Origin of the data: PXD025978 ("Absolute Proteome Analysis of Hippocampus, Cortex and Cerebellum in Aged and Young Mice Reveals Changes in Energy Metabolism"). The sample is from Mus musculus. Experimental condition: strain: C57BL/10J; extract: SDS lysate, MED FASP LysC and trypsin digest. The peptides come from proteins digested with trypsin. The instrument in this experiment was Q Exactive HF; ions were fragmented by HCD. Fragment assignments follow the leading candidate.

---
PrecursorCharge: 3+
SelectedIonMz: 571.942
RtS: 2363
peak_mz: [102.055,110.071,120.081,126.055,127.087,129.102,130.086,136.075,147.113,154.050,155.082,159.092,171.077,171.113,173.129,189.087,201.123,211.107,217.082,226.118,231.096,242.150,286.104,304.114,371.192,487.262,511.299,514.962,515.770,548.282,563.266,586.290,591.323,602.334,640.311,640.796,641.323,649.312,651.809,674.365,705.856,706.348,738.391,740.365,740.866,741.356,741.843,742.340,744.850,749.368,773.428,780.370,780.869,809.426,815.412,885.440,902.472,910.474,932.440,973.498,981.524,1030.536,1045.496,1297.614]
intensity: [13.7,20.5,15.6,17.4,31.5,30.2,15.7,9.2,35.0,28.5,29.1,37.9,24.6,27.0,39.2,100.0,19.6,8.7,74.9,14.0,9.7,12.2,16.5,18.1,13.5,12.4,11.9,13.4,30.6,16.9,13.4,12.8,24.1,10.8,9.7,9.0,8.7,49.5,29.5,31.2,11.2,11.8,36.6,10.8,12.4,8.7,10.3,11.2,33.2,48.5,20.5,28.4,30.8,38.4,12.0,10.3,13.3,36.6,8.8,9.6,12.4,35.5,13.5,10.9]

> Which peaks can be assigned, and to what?
y1 (147.113) | y5 (591.323) | y6 (738.391) | y7 (809.426) | y8 (910.474) | y10++ (548.282) | y12 (1297.614) | y12++ (649.312) | y13++ (705.856) | y14++ (749.368) | b2 (217.082) | b3 (304.114) | y1-H2O (129.102) | y1-NH3 (130.086) | y4-NH3 (487.262) | y12-H2O++ (640.311) | y12-NH3++ (640.796) | y14-H2O++ (740.365) | b3-H2O (286.104) | a2 (189.087) | int. SL-CO (173.129) | int. SL (201.123) | Imm-E (102.055) | Imm-F (120.081) | y14-H2O++ isotope (740.866)

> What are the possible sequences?
* SESLSDNATAFSNRSK (confidence 99%)

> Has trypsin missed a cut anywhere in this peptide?
n = 1; after R14.

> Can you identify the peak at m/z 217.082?
m/z 217.082 represents b2, namely the first 2 residues (SE), charge 1+.